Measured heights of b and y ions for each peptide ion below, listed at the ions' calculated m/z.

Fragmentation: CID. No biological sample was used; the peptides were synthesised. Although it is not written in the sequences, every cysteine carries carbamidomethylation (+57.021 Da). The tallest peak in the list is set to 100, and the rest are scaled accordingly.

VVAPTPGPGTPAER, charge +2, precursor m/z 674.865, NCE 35
199.144: 2% [b2]
270.181: 5% [b3]
304.162: 1% [y2]
364.190: 1% [y7++]
367.234: 1% [b4]
375.199: 1% [y3]
392.701: 1% [y8++]
441.227: 27% [y9++]
468.282: 8% [b5]
472.251: 8% [y4]
491.751: 2% [y10++]
540.278: 100% [y11++]
565.334: 1% [b6]
573.299: 1% [y5]
575.796: 67% [y12++]
622.356: 3% [b7]
625.330: 2% [y13++]
630.321: 1% [y6]
719.409: 1% [b8]
727.373: 4% [y7]
776.430: 1% [b9]
784.395: 1% [y8]
877.478: 5% [b10]
881.448: 38% [y9]
974.531: 1% [b11]
982.495: 2% [y10]
1045.568: 1% [b12]
1079.548: 14% [y11]
1150.585: 5% [y12]
1174.610: 1% [b13]

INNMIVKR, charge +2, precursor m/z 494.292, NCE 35
175.119: 19% [y1]
228.134: 24% [b2]
258.187: 2% [y4++]
303.214: 15% [y2]
323.707: 3% [y5++]
342.177: 19% [b3]
380.729: 29% [y6++]
402.282: 38% [y3]
407.236: 3% [b7++]
437.750: 100% [y7++]
473.218: 38% [b4]
515.366: 59% [y4]
586.302: 7% [b5]
646.407: 36% [y5]
685.370: 5% [b6]
760.450: 69% [y6]
813.465: 5% [b7]
874.493: 13% [y7]

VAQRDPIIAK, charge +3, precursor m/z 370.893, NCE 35
147.113: 1% [y1]
166.121: 1% [y3++]
171.113: 11% [b2]
218.150: 1% [y2]
228.140: 1% [b4++]
271.189: 10% [y5++]
285.653: 22% [b5++]
299.171: 1% [b3]
328.703: 1% [y6++]
331.234: 15% [y3]
334.180: 4% [b6++]
390.722: 7% [b7++]
406.753: 4% [y7++]
444.318: 2% [y4]
447.264: 1% [b8++]
455.272: 1% [b4]
470.782: 100% [y8++]
482.782: 1% [b9++]
506.301: 62% [y9++]
541.371: 16% [y5]
570.299: 5% [b5]
656.398: 1% [y6]
667.352: 2% [b6]
780.436: 1% [b7]
812.499: 1% [y7]
893.520: 1% [b8]

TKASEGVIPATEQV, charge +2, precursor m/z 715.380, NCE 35
230.150: 1% [b2]
246.145: 1% [y2]
301.187: 1% [b3]
337.179: 1% [b7++]
375.187: 1% [y3]
388.219: 1% [b4]
442.248: 1% [b9++]
476.235: 2% [y4]
517.262: 3% [b5]
528.290: 1% [b11++]
547.272: 1% [y5]
574.283: 1% [b6]
592.812: 1% [b12++]
644.325: 97% [y6]
656.841: 9% [b13++]
664.856: 1% [y13++]
673.352: 23% [b7]
757.409: 23% [y7]
786.436: 100% [b8]
856.477: 1% [y8]
883.488: 1% [b9]
913.499: 3% [y9]
954.525: 5% [b10]
1042.542: 1% [y10]
1055.573: 4% [b11]
1129.573: 1% [y11]
1184.616: 7% [b12]
1200.611: 2% [y12]
1312.674: 1% [b13]
1328.706: 1% [y13]

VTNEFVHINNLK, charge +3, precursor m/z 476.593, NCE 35
147.113: 1% [y1]
201.123: 14% [b2]
260.197: 1% [y2]
301.187: 1% [y5++]
315.166: 1% [b3]
369.716: 3% [y6++]
374.240: 1% [y3]
414.206: 1% [b7++]
419.251: 2% [y7++]
470.748: 17% [b8++]
488.283: 2% [y4]
492.785: 7% [y8++]
527.769: 1% [b9++]
557.306: 10% [y9++]
584.791: 1% [b10++]
591.277: 1% [b5]
601.367: 3% [y5]
614.328: 100% [y10++]
641.333: 1% [b11++]
664.852: 96% [y11++]
690.346: 1% [b6]
738.426: 3% [y6]
827.405: 1% [b7]
837.494: 1% [y7]
984.562: 1% [y8]
1054.532: 1% [b9]
1113.605: 1% [y9]
1168.575: 1% [b10]

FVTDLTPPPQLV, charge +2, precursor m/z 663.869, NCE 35
231.170: 2% [y2]
247.144: 1% [b2]
348.192: 3% [b3]
359.229: 1% [y3]
456.282: 1% [y4]
463.219: 3% [b4]
553.334: 3% [y5]
576.303: 69% [b5]
650.387: 99% [y6]
677.350: 52% [b6]
751.435: 100% [y7]
774.403: 2% [b7]
864.519: 1% [y8]
871.456: 1% [b8]
968.509: 1% [b9]
979.546: 4% [y9]
1080.594: 1% [y10]
1096.567: 7% [b10]
1179.662: 1% [y11]
1209.651: 1% [b11]

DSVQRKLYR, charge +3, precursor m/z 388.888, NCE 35
175.119: 22% [y1]
203.066: 8% [b2]
226.137: 3% [y3++]
290.184: 3% [y4++]
293.651: 1% [b5++]
302.135: 1% [b3]
338.182: 31% [y2]
357.698: 4% [b6++]
368.235: 24% [y5++]
414.240: 10% [b7++]
430.193: 2% [b4]
432.264: 52% [y6++]
451.266: 22% [y3]
481.798: 100% [y7++]
495.772: 3% [b8++]
525.314: 18% [y8++]
579.361: 3% [y4]
586.294: 2% [b5]
714.389: 1% [b6]

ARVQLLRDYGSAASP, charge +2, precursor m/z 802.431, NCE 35
228.146: 1% [b2]
274.140: 1% [y3]
327.214: 3% [b3]
345.177: 1% [y4]
419.275: 7% [b7++]
432.209: 5% [y5]
455.272: 7% [b4]
462.215: 1% [y9++]
476.788: 100% [b8++]
489.230: 1% [y6]
558.320: 6% [b9++]
568.357: 9% [b5]
575.299: 1% [y11++]
586.830: 5% [b10++]
630.346: 11% [b11++]
639.328: 3% [y12++]
652.294: 30% [y7]
665.865: 14% [b12++]
681.441: 16% [b6]
701.383: 38% [b13++]
744.900: 99% [b14++]
766.913: 4% [y14++]
767.321: 4% [y8]
837.542: 8% [b7]
923.422: 4% [y9]
952.569: 63% [b8]
1036.506: 6% [y10]
1115.632: 1% [b9]
1149.590: 5% [y11]
1172.653: 1% [b10]
1259.686: 1% [b11]
1277.648: 4% [y12]
1376.717: 15% [y13]
1401.760: 1% [b13]
1488.792: 1% [b14]